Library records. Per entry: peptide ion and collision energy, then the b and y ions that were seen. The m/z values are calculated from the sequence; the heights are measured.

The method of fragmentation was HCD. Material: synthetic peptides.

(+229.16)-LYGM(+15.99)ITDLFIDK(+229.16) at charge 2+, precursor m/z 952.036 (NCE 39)
343.2543 ... 58 b1
376.2757 ... 100 y1
491.3027 ... 27 y2
506.3176 ... 25 b2
563.3391 ... 19 b3
604.3867 ... 17 y3
710.3745 ... 7 b4
751.4551 ... 16 y4
823.4586 ... 2 b5
864.5392 ... 22 y5
924.5062 ... 1 b6
979.5662 ... 10 y6
1039.5332 ... 4 b7
1080.6139 ... 9 y7
1152.6172 ... 2 b8
1193.6979 ... 3 y8
1299.6857 ... 1 b9

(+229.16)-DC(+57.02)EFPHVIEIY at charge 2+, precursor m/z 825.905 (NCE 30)
182.0812 ... 1 y1
295.1652 ... 3 y2
345.1971 ... 2 b1
508.2289 ... 100 b6^2
557.7631 ... 67 b7^2
614.3051 ... 36 b8^2
634.2704 ... 5 b3
678.8264 ... 100 b9^2
735.3685 ... 24 b10^2
781.3388 ... 19 b4
870.4720 ... 1 y7
878.3916 ... 2 b5
1015.4505 ... 7 b6
1114.5189 ... 4 b7
1227.6029 ... 1 b8

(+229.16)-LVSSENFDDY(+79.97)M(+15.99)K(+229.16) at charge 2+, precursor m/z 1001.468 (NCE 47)
343.2543 ... 100 b1
376.2757 ... 23 y1
442.3227 ... 38 b2
529.3547 ... 19 b3
616.3867 ... 7 b4
745.4293 ... 9 b5
859.4723 ... 6 b6
1121.5676 ... 3 b8
1236.5946 ... 2 b9

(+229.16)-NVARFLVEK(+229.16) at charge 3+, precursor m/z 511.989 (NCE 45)
335.7135 ... 35 b4^2
344.2131 ... 81 b1
376.2757 ... 76 y1
409.2477 ... 9 b5^2
443.2816 ... 100 b2
465.7898 ... 10 b6^2
505.3183 ... 84 y2
514.3187 ... 51 b3
515.3240 ... 22 b7^2
546.3423 ... 4 y7^2
579.8453 ... 6 b8^2
595.8766 ... 3 y8^2
604.3867 ... 59 y3
670.4198 ... 4 b4
717.4708 ... 22 y4
817.4882 ... 3 b5
864.5392 ... 16 y5
930.5723 ... 4 b6
1029.6406 ... 3 b7
1158.6832 ... 3 b8

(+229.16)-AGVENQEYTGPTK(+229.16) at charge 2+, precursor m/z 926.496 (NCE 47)
301.2073 ... 59 b1
358.2288 ... 100 b2
376.2757 ... 41 y1
457.2972 ... 41 b3
574.3762 ... 16 y3
586.3398 ... 28 b4
631.3976 ... 21 y4
700.3827 ... 18 b5
732.4453 ... 8 y5
828.4413 ... 12 b6
895.5087 ... 3 y6
957.4839 ... 11 b7
1120.5472 ... 2 b8

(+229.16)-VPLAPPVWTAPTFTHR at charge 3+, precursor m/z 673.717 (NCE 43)
175.1190 ... 15 y1
312.1779 ... 5 y2
329.2386 ... 54 b1
379.7008 ... 3 y6^2
413.2256 ... 4 y3
426.2914 ... 6 b2
539.3754 ... 32 b3
560.2939 ... 5 y4
610.4125 ... 100 b4
661.3416 ... 6 y5
707.4653 ... 3 b5
758.3944 ... 26 y6
829.4315 ... 10 y7
903.5865 ... 6 b7
930.4792 ... 11 y8
1116.5585 ... 7 y9
1215.6270 ... 2 y10
1312.6797 ... 3 y11

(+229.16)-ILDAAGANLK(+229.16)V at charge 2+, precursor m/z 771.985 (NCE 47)
118.0863 ... 5 y1
343.2543 ... 96 b1
456.3383 ... 26 b2
475.3441 ... 26 y2
571.3653 ... 100 b3
588.4282 ... 9 y3
642.4024 ... 25 b4
702.4711 ... 6 y4
713.4395 ... 18 b5
770.4610 ... 19 b6
773.5082 ... 5 y5
830.5297 ... 4 y6
841.4981 ... 9 b7
901.5668 ... 3 y7
955.5410 ... 10 b8
972.6039 ... 3 y8
1068.6251 ... 2 b9
1087.6309 ... 1 y9
1200.7150 ... 1 y10

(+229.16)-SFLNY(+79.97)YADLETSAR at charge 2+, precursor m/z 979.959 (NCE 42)
175.1190 ... 79 y1
246.1561 ... 19 y2
317.2022 ... 100 b1
333.1881 ... 19 y3
434.2358 ... 56 y4
464.2707 ... 72 b2
563.2784 ... 10 y5
577.3547 ... 34 b3
676.3624 ... 84 y6
691.3976 ... 49 b4
791.3893 ... 7 y7
862.4265 ... 5 y8
934.4273 ... 18 b5
1025.4899 ... 6 y9
1097.4906 ... 5 b6
1168.5277 ... 3 b7
1268.5195 ... 2 y10
1283.5547 ... 10 b8
1382.5624 ... 2 y11
1495.6465 ... 1 y12

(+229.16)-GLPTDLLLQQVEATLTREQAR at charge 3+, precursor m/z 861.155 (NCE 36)
175.1190 ... 33 y1
287.1917 ... 25 b1
374.2146 ... 17 y3
400.2757 ... 58 b2
523.2911 ... 33 y9^2
713.4031 ... 67 b5
765.4052 ... 8 y13^2
821.9472 ... 8 y14^2
826.4872 ... 50 b6
935.0312 ... 67 y16^2
939.5712 ... 50 b7
1052.6553 ... 25 b8
1091.5950 ... 100 y19^2
1104.6255 ... 8 b18^2
1148.1370 ... 8 y20^2
1168.6548 ... 8 b19^2
1180.7139 ... 8 b9
1204.1733 ... 25 b20^2